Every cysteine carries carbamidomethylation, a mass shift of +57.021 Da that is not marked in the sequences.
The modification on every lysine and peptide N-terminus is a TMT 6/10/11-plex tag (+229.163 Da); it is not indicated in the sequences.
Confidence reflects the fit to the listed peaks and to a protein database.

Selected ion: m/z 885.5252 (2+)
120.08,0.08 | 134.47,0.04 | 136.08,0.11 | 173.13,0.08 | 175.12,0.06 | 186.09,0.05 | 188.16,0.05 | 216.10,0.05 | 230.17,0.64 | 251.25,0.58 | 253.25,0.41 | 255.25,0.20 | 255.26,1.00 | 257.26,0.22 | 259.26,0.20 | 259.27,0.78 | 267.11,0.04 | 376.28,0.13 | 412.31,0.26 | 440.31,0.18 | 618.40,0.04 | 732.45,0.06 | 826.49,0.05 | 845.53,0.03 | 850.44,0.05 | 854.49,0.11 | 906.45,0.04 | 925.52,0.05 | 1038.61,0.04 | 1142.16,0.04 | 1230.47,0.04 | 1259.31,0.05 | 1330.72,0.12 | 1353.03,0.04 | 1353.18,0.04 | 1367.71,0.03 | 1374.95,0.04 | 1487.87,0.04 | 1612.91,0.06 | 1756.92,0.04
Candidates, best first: {"PLPSTEAINLEK": 0.99}
Formula: C74[13C]8H138N16[15N]2O24 | Precursor error: +1.0 ppm | Share of listed intensity explained: 28% | Bonds covered: 6 of 11 | Order not shown by the fragments: P1-L2, P3-E6, L10-E11
Peak annotations: 230.17 -> cleaved tag | 412.31 -> a(2) | 440.31 -> b(2) | 376.28 -> y(1) | 1330.72 -> y(10) | 854.49 -> b(6) | 732.45 -> y(4) | 826.49 -> a(6) | 925.52 -> b(7) | 1038.61 -> b(8) | 618.40 -> y(3) | 845.53 -> y(5)

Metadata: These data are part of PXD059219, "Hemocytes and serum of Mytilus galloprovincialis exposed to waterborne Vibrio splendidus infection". Species: Mytilus galloprovincialis. Recorded for this sample: run type: fraction series; material: hemocytes; tmt mix: 5 control and 5 Vibrio splendidus infected pools; fraction: high pH fraction 5. Protein cleavage by trypsin. The spectra were recorded on LTQ Orbitrap Elite.